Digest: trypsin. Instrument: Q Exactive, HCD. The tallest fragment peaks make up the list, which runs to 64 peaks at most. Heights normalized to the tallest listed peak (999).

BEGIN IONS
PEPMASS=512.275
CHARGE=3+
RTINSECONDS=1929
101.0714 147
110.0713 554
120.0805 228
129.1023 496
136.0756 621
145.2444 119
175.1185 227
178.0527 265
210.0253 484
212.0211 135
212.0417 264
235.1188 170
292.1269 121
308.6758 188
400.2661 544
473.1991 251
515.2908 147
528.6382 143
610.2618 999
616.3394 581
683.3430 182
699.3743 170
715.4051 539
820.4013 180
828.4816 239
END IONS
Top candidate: HPPDYPIVTDKPR [90%]
Theoretical neutral mass: 1533.7940 Da; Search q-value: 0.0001
What each peak is:
110.07	immonium H
136.08	immonium Y
175.12	y(1)
235.12	b(2)
308.68	y(5) 2+
400.27	y(3)
473.20	internal-PPDY
515.29	y(4)
610.26	b(5)
616.34	y(5)
683.34	internal-PPDYPI
699.37	y(12) 2+
715.41	y(6)
820.40	b(7)